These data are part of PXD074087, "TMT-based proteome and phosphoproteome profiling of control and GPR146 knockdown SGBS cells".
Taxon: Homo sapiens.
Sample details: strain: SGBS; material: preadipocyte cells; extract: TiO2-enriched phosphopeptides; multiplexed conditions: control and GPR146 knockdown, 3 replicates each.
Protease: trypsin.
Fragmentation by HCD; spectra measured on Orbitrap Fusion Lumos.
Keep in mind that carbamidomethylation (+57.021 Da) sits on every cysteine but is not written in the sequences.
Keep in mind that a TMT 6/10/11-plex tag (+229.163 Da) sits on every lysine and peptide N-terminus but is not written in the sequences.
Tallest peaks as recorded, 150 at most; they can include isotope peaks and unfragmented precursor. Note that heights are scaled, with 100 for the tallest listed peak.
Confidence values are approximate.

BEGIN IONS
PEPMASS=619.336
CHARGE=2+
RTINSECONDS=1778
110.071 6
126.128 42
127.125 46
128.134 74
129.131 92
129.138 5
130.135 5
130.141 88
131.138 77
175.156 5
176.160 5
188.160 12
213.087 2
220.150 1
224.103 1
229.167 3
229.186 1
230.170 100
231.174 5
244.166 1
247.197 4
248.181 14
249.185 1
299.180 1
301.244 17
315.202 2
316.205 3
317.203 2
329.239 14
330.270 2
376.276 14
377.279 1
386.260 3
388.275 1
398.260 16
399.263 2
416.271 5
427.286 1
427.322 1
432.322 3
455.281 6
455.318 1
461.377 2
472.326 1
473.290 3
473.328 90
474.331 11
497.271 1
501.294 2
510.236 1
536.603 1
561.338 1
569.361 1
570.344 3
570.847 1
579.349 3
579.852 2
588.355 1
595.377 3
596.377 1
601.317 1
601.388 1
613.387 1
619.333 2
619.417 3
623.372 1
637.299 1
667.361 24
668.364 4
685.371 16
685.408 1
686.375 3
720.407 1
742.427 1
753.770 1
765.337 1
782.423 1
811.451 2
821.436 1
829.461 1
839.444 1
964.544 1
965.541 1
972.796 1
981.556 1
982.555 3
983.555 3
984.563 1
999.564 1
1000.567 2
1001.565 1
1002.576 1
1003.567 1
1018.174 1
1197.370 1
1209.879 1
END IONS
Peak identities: 376.276 -> y1; 473.328 -> y2; 588.355 -> y3; 685.408 -> y4; 742.427 -> y5; 329.239 -> b1; 765.337 -> b5; 455.318 -> y2-H2O; 811.451 -> y6-H3PO4; 398.260 -> b2-H3PO4; 455.281 -> b3-H3PO4; 667.361 -> b5-H3PO4; 301.244 -> a1; 570.344 -> precursor-H3PO4^2; 619.333 -> precursor^2; 213.087 -> PD internal; 230.170 -> tag ion; 126.128 -> reporter; 127.125 -> reporter; 128.134 -> reporter; 129.131 -> reporter; 129.138 -> reporter; 130.135 -> reporter; 130.141 -> reporter; 131.138 -> reporter; 231.174 -> tag ion isotope; 377.279 -> y1 isotope; 399.263 -> b2-H3PO4 isotope; 474.331 -> y2 isotope; 570.847 -> precursor-H3PO4^2 isotope; 668.364 -> b5-H3PO4 isotope
Assignment: VS(+79.97)GPDPK
Chance of being right: 99%
Competing matches: nothing close
Mods: phosphorylation on S2
Share of listed intensity explained: 84%
Bonds covered: 6 of 6
Protein match: Ubiquitin-like modifier-activating enzyme 1 (UBA1, P22314)
Location: 12-18
Protein's organism: Homo sapiens
Observed mass: 1236.657 Da
Residues whose order the peaks leave open: none